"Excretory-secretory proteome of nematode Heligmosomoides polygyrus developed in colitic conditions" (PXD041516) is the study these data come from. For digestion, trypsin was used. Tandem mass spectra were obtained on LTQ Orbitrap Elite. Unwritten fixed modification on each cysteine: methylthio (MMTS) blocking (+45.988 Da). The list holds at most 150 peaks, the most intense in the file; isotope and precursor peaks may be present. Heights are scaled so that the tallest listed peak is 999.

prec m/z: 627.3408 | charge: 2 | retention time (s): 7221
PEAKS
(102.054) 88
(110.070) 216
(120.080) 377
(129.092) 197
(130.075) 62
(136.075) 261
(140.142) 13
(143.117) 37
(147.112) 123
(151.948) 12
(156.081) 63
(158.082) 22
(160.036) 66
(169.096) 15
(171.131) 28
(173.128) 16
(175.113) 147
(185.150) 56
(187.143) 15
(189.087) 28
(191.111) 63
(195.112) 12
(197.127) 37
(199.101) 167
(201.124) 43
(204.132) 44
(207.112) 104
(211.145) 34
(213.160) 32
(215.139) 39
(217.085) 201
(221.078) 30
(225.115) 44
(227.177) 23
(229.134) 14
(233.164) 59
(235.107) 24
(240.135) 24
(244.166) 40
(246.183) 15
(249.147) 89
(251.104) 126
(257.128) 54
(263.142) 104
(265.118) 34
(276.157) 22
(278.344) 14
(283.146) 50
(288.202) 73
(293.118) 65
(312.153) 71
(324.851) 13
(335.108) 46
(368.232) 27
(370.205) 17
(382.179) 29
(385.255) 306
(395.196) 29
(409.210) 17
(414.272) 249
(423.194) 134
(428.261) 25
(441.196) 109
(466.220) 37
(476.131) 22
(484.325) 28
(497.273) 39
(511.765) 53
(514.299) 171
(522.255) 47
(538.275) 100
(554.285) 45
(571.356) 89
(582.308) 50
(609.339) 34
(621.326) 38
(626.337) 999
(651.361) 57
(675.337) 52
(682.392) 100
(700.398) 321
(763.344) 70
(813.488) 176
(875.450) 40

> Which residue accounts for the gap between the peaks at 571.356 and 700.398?
A residue mass of 129.043, that of glutamate (E), matches the observed gap of 129.042.

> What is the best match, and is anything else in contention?
(-17.03)-QLSELESVPLR
Estimated confidence: near certain

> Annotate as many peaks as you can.
288.20 -> y2, 385.26 -> y3, 484.33 -> y4, 571.36 -> y5, 700.40 -> y6, 813.49 -> y7, 312.15 -> b3, 441.20 -> b4, 554.29 -> b5, 368.23 -> y3-17, 682.39 -> y6-18, 207.11 -> b2-18, 423.19 -> b4-18, 197.13 -> a2, 102.05 -> imm(E)

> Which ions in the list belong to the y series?
y2, y3, y4, y5, y6 and y7.

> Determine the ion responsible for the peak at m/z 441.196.
Peak m/z 441.196 -> b4: the first 4 residues (QLSE), charge 1+.

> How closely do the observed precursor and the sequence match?
The calculated m/z is 627.3404, so the error is +0.6 ppm.

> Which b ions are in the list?
b3, b4 and b5.